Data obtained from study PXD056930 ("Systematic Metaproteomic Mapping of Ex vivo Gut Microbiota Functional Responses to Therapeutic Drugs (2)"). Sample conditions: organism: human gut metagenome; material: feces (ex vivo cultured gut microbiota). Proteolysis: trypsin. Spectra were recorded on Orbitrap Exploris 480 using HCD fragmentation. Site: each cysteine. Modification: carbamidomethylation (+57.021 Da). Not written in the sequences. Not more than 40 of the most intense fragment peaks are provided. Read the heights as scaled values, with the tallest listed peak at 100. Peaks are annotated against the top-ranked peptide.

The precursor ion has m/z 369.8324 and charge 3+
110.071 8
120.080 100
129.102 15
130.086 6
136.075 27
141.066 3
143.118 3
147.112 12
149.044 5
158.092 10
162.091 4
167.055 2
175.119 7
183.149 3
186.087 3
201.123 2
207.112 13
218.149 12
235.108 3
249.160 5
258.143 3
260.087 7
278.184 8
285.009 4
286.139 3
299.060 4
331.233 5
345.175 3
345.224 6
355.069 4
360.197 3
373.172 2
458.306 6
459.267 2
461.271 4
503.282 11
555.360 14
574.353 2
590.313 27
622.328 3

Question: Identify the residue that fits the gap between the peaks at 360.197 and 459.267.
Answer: The observed gap, 99.070, agrees with the residue mass of valine (V), 99.068.

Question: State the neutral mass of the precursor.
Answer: Using (m/z − 1.00728) × 3, the mass is 1106.475 Da.

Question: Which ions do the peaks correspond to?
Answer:
y1+ +R	175.119
y3+ +NA	360.197
y4+ +V	459.267
y5+ +Y	622.328
y1-NH3+	158.092
immonium H	110.071
immonium Y	136.075

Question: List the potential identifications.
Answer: CGMHYVNAR
Reliability: very high

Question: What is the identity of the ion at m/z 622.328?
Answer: The peak at m/z 622.328 comes from y5+, that is, the last 5 residues (YVNAR), charge 1+.

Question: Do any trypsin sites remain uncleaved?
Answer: The peptide contains none.

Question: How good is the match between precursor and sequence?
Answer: Error +0.4 ppm vs. calculated m/z 369.8323.

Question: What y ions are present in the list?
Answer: y1, y3, y4 and y5.